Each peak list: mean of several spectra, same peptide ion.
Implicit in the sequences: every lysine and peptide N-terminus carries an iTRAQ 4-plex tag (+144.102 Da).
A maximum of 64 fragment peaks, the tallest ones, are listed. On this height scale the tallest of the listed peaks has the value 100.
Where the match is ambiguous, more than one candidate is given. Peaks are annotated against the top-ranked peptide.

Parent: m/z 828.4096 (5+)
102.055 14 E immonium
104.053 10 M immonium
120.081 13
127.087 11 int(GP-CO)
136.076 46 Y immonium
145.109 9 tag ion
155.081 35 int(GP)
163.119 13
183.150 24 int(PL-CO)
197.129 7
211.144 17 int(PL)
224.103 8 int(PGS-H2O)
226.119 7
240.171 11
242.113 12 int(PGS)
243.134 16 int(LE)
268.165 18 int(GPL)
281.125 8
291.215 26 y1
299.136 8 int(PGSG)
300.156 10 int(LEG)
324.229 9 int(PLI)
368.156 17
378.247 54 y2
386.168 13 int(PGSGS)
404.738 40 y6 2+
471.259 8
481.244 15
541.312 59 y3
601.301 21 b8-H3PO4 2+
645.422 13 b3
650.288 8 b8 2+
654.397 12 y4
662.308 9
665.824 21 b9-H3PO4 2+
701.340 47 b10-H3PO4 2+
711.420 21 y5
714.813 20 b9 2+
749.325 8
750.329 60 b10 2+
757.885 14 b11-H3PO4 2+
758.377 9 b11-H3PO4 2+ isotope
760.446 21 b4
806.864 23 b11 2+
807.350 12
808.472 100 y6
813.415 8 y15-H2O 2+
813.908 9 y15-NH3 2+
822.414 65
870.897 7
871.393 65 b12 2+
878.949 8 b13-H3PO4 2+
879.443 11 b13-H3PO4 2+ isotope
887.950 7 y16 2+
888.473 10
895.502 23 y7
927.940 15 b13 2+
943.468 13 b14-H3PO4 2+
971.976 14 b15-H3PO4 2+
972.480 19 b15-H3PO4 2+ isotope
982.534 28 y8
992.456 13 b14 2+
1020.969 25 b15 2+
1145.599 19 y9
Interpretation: KLDDQS[Phospho]EDEALELEGPLIMPGSGSIYSSPGLYSK
Confidence in the match: 0.99
Modifications: phosphorylation on S6
Calculated monoisotopic mass: 4137.0118 Da
Bond coverage: 20 of 33

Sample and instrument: Species: Mus musculus. Dissociation method: HCD.